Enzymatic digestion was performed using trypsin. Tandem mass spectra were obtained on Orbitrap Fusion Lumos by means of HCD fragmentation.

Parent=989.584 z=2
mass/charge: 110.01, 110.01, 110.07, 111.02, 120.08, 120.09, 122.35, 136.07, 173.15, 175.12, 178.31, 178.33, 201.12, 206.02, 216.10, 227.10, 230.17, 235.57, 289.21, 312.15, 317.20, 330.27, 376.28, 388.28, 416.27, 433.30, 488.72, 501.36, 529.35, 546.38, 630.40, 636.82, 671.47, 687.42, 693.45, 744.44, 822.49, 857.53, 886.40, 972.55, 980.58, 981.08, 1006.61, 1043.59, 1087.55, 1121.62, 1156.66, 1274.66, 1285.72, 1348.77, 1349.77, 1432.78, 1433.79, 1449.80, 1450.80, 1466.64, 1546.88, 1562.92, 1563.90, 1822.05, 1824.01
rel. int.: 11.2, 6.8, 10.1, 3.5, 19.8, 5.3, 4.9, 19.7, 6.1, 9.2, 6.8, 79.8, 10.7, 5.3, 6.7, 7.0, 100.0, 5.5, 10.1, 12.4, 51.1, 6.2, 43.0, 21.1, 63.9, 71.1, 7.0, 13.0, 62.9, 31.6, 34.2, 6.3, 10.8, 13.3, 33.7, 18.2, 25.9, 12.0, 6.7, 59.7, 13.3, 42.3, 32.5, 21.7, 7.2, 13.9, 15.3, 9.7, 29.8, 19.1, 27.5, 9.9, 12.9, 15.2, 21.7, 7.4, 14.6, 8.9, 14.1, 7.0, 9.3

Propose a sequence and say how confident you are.
[TMT6plex]-SVLTGGLDALEFIGK[TMT6plex], probability 0.99

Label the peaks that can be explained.
376.28,y1 +K[TMT6plex]
433.30,y2 +G
546.38,y3 +I
693.45,y4 +F
822.49,y5 +E
1006.61,y7 +AL
1121.62,y8 +D
1348.77,y11 +GGL
1449.80,y12 +T
1562.92,y13 +L
317.20,b1 +[TMT6plex]-S
416.27,b2 +V
529.35,b3 +L
630.40,b4 +T
687.42,b5 +G
744.44,b6 +G
857.53,b7 +L
972.55,b8 +D
1043.59,b9 +A
1156.66,b10 +L
1285.72,b11 +E
1432.78,b12 +F
289.21,a1
388.28,a2
501.36,a3
980.58,p-H2O++
981.08,p-NH3++
216.10,int. TGG
120.08,immonium F
230.17,intact tag
1349.77,y11 iso1
1450.80,y12 iso1

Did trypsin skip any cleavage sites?
The peptide contains none.

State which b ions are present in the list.
b1, b2, b3, b4, b5, b6, b7, b8, b9, b10, b11 and b12.